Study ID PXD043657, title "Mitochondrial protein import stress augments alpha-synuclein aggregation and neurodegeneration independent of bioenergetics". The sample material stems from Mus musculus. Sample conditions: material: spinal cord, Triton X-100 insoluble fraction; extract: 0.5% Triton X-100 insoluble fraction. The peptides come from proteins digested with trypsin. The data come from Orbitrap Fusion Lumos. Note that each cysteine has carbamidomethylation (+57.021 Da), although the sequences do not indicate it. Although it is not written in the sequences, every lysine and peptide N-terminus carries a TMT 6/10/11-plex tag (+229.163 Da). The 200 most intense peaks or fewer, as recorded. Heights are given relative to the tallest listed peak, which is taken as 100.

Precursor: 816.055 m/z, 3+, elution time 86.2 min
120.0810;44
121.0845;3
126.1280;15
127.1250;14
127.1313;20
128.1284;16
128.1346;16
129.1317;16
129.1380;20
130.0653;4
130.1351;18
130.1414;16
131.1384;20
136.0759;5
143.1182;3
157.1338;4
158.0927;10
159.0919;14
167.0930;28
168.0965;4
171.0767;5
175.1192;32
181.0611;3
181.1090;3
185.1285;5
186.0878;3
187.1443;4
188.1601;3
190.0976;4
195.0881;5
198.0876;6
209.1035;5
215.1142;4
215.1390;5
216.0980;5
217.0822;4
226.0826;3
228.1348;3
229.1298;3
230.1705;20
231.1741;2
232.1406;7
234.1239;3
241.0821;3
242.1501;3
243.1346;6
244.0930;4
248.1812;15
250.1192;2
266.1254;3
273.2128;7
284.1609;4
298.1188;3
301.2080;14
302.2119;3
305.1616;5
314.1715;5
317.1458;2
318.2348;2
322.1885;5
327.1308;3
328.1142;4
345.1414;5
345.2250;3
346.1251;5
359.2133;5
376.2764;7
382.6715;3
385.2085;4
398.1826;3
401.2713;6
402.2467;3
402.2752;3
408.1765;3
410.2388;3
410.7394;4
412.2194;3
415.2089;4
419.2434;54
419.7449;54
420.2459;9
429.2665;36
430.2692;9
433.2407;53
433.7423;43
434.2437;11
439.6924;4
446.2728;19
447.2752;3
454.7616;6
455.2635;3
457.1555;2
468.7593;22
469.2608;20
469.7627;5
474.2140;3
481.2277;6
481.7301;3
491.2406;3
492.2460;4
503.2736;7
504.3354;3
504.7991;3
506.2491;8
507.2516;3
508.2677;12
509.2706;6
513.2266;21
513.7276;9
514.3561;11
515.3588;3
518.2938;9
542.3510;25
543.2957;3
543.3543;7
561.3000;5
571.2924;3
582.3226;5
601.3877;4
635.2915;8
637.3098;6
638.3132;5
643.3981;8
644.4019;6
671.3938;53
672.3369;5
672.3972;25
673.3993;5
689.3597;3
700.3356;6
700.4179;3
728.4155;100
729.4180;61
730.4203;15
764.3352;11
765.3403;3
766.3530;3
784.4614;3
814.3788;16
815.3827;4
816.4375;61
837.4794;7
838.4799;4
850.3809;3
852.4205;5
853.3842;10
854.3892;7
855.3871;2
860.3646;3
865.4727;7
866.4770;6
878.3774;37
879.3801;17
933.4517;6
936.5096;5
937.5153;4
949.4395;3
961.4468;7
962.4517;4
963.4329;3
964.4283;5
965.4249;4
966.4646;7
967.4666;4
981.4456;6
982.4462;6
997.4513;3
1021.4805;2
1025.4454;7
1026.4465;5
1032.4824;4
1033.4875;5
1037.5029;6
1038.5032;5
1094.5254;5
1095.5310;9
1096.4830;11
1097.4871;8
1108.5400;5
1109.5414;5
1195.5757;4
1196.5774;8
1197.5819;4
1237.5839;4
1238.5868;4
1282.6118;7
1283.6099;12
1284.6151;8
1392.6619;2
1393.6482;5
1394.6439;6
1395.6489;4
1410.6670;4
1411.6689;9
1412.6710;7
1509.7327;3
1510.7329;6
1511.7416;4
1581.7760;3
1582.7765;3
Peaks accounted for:
120.0810  immonium F
121.0845  immonium F M+1
126.1280  reporter ion
127.1250  reporter ion
127.1313  reporter ion
128.1284  reporter ion
128.1346  reporter ion
129.1317  reporter ion
129.1380  reporter ion
130.1351  reporter ion
130.1414  reporter ion
131.1384  reporter ion
136.0759  immonium Y
158.0927  y1-NH3
175.1192  y1
215.1142  y2-NH3
230.1705  intact tag
231.1741  intact tag M+1
232.1406  y2
314.1715  internal ALE
327.1308  internal QDT-H2O
345.1414  internal QDT
345.2250  y3
359.2133  b1
385.2085  internal ALEA
446.2728  y4
447.2752  y4 M+1
506.2491  b2
507.2516  b2 M+1
561.3000  y5
571.2924  b3-CH4SO
635.2915  b3
672.3369  y6-NH3
689.3597  y6
700.3356  b4-CH4SO
764.3352  b4
765.3403  b4 M+1
814.3788  b5-CH4SO
815.3827  b5-CH4SO M+1
850.3809  a5
852.4205  y7
860.3646  b5-H2O
878.3774  b5
879.3801  b5 M+1
949.4395  y8-NH3
961.4468  b6-CH4SO
962.4517  b6-CH4SO M+1
966.4646  y8
967.4666  y8 M+1
997.4513  a6
1025.4454  b6
1026.4465  b6 M+1
1032.4824  b7-CH4SO
1033.4875  b7-CH4SO M+1
1037.5029  y9
1038.5032  y9 M+1
1096.4830  b7
1097.4871  b7 M+1
1108.5400  y10
1109.5414  y10 M+1
1237.5839  y11
1238.5868  y11 M+1
Best hit: EM(+15.99)EENFALEAANYQDTIGR
Match confidence: secure
Competing matches: nothing close
Intensity explained: 31% | Cleavages seen: 18 of 18 | Source protein: Vimentin (Vim, P20152) | Species: Mus musculus | Stretches of unproven order: none
Another precursor seems to contribute: AQLEGHAVQSTLQSEEWFR/3 at m/z 815.75, with y2 322.1885, b2 429.2665, y3 508.2677, b3 542.3510, y4 637.3098, b4 671.3938, b5 728.4155, y5 766.3530, y6 853.3842, b6 865.4727, b7 936.5096, y7 981.4456, y8 1094.5254, y9 1195.5757, y10 1282.6118, y11 1410.6670, y12 1509.7327